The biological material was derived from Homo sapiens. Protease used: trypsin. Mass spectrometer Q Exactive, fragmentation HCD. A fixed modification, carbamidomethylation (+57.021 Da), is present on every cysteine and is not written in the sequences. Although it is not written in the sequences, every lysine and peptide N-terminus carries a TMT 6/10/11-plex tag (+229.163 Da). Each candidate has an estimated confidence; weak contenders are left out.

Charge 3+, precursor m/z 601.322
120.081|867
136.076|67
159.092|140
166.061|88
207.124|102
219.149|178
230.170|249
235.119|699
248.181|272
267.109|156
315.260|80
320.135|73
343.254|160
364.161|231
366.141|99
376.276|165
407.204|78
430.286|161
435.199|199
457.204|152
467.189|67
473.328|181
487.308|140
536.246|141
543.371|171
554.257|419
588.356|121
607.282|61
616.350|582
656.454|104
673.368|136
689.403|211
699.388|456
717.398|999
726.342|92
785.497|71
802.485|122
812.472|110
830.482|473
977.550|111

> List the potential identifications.
ISGETIFVTAPHEAT
Estimated confidence: firm

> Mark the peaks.
y4	457.20
y5 +P	554.26
y7 +TA	726.34
b1 +I	343.25
b2 +S	430.29
b3 +G	487.31
b4 +E	616.35
b5 +T	717.40
b6 +I	830.48
b7 +F	977.55
y5-H2O	536.25
y6-H2O	607.28
b5-H2O	699.39
b6-H2O	812.47
a1	315.26
a4	588.36
a5	689.40
a6	802.49
internal PH-CO	207.12
internal PH	235.12
internal HE	267.11
internal PHE	364.16
internal TAPH	407.20
internal APHE	435.20
immonium F	120.08
cleaved tag	230.17

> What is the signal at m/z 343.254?
For m/z 343.254, the assignment is b1: the first residue (I), charge 1+.

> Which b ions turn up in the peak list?
b1, b2, b3, b4, b5, b6 and b7.